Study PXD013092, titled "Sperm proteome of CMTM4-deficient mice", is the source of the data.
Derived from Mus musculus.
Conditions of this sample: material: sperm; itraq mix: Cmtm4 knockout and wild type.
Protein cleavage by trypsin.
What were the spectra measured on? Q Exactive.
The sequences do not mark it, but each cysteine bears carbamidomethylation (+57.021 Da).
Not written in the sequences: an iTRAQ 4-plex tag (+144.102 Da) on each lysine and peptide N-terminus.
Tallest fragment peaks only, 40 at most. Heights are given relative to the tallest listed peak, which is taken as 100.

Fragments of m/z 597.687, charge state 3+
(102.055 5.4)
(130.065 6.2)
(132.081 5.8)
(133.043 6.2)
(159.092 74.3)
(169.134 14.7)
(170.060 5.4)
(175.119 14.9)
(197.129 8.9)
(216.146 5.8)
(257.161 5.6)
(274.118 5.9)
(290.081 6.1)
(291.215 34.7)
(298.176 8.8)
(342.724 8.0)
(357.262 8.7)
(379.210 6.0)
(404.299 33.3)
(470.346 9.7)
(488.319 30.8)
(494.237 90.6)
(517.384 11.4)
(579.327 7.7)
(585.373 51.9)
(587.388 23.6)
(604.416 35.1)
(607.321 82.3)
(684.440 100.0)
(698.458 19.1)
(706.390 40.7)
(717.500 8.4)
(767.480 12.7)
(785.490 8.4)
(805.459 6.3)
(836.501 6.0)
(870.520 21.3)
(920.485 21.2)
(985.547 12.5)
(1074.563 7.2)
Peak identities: 291.215 y1, 404.299 y2, 517.384 y3, 604.416 y4, 717.500 y5, 357.262 b2, 470.346 b3, 585.373 b4, 698.458 b5, 785.490 b6, 1074.563 b8, 587.388 y4-NH3, 767.480 b6-H2O, 102.055 imm. E, 133.043 imm. C(cam)
Sequence: LVLDLSCEISLIK [high]
Modifications: only the fixed ones
Matched intensity: 32%
Cleavages seen: 10 of 12
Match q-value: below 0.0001
From protein: Zona pellucida-binding protein 1 (Zpbp, Q62522)
Position in protein: 200-212
Observed mass: 1790.039 Da
Order not fixed by the main ion series: L1-V2, C7-E8